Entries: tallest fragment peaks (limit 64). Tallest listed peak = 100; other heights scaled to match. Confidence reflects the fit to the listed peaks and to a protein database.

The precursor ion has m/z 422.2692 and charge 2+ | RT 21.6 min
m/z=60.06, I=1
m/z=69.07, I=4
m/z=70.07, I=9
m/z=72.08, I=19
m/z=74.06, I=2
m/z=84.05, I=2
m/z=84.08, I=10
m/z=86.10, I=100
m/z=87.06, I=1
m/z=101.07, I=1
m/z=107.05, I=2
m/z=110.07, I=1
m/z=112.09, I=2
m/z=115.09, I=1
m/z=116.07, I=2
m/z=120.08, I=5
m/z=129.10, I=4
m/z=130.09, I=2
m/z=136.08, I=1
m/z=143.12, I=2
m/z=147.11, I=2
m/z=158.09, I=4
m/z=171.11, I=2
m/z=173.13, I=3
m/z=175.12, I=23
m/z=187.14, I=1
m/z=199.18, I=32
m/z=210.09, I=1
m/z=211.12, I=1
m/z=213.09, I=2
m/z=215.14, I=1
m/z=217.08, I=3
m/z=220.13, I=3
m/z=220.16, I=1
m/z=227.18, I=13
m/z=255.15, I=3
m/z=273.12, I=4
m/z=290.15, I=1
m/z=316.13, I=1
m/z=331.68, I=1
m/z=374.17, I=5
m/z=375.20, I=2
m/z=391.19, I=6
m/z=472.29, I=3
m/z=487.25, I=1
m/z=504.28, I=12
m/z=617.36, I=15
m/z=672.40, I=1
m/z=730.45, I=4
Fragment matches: imm L/I (86.10); a2 (199.18); y1 (175.12); y5 (617.36); b2 (227.18); y4 (504.28); y3 (391.19); y3-NH3 (374.17); y2-NH3 (273.12); y1-NH3 (158.09); y6 (730.45); int TD (217.08); imm R-NH3 (112.09); imm T (74.06); y2 (290.15); y4-NH3 (487.25); int IT-CO (187.14); int IT (215.14)
Hits:
1. ILIITDR: 0.99
PTMs: none | Chemical formula: C38H70N10O11 | Explained intensity: 71% | Backbone bonds with an ion: 6 of 6 | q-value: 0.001

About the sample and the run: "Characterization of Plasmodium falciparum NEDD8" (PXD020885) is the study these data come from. The analysed material came from Saccharomyces cerevisiae. Digestion enzyme: trypsin. Instrument and fragmentation method: Q Exactive HF, HCD.